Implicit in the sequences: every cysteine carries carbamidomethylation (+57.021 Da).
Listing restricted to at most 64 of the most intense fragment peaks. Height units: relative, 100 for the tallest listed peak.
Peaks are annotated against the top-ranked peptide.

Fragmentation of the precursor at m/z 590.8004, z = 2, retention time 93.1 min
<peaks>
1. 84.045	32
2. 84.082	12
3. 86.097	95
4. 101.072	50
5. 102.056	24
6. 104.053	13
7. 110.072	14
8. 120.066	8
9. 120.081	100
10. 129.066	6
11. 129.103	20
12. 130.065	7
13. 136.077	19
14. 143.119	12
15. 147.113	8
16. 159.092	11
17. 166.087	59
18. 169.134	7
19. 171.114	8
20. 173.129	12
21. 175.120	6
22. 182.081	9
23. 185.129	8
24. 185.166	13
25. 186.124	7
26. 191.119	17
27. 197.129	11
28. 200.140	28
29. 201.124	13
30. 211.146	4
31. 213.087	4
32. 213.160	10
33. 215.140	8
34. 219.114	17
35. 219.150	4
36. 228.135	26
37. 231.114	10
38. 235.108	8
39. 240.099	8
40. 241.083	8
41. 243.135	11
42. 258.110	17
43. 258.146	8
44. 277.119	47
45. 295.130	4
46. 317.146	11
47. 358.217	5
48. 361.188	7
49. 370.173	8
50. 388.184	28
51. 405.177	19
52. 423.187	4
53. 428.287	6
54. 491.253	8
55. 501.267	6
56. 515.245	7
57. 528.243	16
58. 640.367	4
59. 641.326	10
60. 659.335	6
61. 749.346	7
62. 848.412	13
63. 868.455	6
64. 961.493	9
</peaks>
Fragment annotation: 166.087 [y1 +F]; 295.130 [y2 +E]; 423.187 [y3 +Q]; 317.146 [b3 +TSQ]; 388.184 [b4 +A]; 501.267 [b5 +I]; 659.335 [b7 +SA]; 277.119 [y2-H2O]; 405.177 [y3-H2O]; 370.173 [b4-H2O]; 641.326 [b7-H2O]; 868.455 [b9-H2O]; 143.119 [int(AV-CO)]; 171.114 [int(AV)]; 173.129 [int(IS-CO)]; 185.129 [int(AI)]; 200.140 [int(VQ-CO)]; 201.124 [int(IS)]; 228.135 [int(VQ)]; 240.099 [int(QE-H2O)]; 258.110 [int(QE)]; 258.146 [int(SAV)]; 84.045 [imm. E-H2O]; 86.097 [imm. L/I]; 101.072 [imm. Q]; 102.056 [imm. E]; 120.081 [imm. F]
Candidates: {"TSQAISAVQEF": "very strong, 99%"}
Modified residues: none
Precursor mass error: +7.7 ppm
Intensity explained: 65%
Bond coverage: 7 of 10
Taxon: Nematostella vectensis
Neutral mass: 1179.586 Da
Termini: one end was not made by the enzyme

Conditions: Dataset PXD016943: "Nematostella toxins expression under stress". Sampled organism(s): Nematostella vectensis. Experimental condition: material: whole polyps (3 females pooled); strain: North Carolina population; treatment: control (20 °C, normal conditions). Enzyme: trypsin. Instrument = Q Exactive; fragmentation = HCD.